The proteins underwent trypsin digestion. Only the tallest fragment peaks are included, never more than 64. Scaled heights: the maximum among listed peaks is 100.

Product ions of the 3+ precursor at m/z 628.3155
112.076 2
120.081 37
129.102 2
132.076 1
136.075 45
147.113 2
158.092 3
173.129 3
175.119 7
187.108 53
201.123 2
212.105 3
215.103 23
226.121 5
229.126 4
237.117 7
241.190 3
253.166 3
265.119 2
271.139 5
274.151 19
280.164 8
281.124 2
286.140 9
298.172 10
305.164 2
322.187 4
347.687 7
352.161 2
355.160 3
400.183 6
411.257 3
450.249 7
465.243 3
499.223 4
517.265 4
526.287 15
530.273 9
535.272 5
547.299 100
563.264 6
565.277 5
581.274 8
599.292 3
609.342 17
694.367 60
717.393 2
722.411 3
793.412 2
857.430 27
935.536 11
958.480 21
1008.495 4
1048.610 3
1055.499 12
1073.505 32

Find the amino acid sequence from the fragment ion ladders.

Precursor m/z 628.3155 at 3+ works out to 1881.925 Da neutral mass.

y ions, from the C-terminus, starting at water plus a proton (19.018):
y1 175.119: +156.101 = R
y2 322.187: +147.068 = F
y3 450.249: +128.062 = Q
y4 547.299: +97.050 = P
y5 694.367: +147.068 = F
y6 857.430: +163.063 = Y
y7 958.480: +101.050 = T
y8 1073.505: +115.025 = D
Spacing between the final y ion and MH+: 809.43 = a gap that this step does not resolve

b ions: N-terminus first, starting mass one proton (1.007):
b2 215.103: +214.096 = a mass that would fit D + V
b3 286.140: +71.037 = A
b4 400.183: +114.043 = N

Across the two ladders, b 400.183 to the complement of y 1073.505: 410.25 = a gap that this step does not resolve

Result: [214.096 Da]AN[410.25 Da]DTYFPQFR, incomplete where a mass is shown.

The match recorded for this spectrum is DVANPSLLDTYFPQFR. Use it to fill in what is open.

The gap of 214.096 is DV, calculated 214.095.
The gap of 410.25 is PSLL, calculated 410.253.
The whole peptide comes to 1881.926 Da, against 1881.925 measured.

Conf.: near certain, 99%
Peak labels: 175.119 y1, 322.187 y2, 450.249 y3, 547.299 y4, 274.151 y4++, 694.367 y5, 347.687 y5++, 857.430 y6, 958.480 y7, 1073.505 y8, 215.103 b2, 286.140 b3, 400.183 b4, 158.092 y1-NH3, 305.164 y2-NH3, 530.273 y4-NH3, 1055.499 y8-H2O, 793.412 b8-NH3, 1008.495 b10-H2O, 187.108 a2, 173.129 SL-CO internal, 201.123 SL internal, 212.105 NP internal, 226.121 PQ internal, 265.119 TY internal, 411.257 PSLL internal, 526.287 PSLLD internal, 120.081 imm(F), 136.075 imm(Y)